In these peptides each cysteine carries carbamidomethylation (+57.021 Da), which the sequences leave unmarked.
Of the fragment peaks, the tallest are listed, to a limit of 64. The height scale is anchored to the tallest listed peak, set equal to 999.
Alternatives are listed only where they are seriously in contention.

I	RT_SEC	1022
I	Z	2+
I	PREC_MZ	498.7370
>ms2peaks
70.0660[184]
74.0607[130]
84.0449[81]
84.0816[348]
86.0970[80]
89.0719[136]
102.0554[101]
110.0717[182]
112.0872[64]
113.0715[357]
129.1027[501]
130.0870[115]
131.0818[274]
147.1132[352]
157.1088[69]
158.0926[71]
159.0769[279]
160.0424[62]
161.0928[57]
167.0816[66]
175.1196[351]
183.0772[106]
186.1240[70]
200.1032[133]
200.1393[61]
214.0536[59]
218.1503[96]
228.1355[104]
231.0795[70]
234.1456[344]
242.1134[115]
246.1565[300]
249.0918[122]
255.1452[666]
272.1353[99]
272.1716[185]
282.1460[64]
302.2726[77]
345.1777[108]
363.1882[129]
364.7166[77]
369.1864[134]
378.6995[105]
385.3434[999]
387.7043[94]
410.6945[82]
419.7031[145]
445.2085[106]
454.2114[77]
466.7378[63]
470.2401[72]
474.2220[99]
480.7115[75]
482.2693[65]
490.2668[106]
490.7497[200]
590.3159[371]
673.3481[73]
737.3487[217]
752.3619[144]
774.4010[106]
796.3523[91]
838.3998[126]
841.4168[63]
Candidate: ASTM(ox)VQESK - very high
Calculated mass: 995.4594 Da; Precursor error: +0.1 ppm; Matched intensity: 41%; Bond coverage: 6 of 8; Protein match: ADP ribosyltransferase domain-containing protein (Esi_0125_0013, D7FIZ4); Observed mass: 995.459 Da
Peak assignments: y1+ 147.1132 | y2+ 234.1456 | y3+ 363.1882 | y5+ 590.3159 | y6+ 737.3487 | y7+ 838.3998 | y7++ 419.7031 | b2+ 159.0769 | y1-H2O+ 129.1027 | y1-NH3+ 130.0870 | y3-H2O+ 345.1777 | y4-NH3+ 474.2220 | y7-CH4SO+ 774.4010 | y7-CH4SO++ 387.7043 | y7-H2O++ 410.6945 | y8-H2O++ 454.2114 | b3-H2O+ 242.1134 | a2+ 131.0818 | parent-CH4SO++ 466.7378 | immonium T 74.0607 | immonium E-H2O 84.0449 | immonium K-NH3 84.0816 | immonium E 102.0554

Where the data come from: This one is from Ectocarpus siliculosus. Conditions of this sample: strain: Ec32; material: histones from isolated nuclei; extract: acid-extracted histones, SDS-PAGE gel band, protease digest. The protease here was trypsin. Note that the data were acquired on Q Exactive HF-X with HCD fragmentation.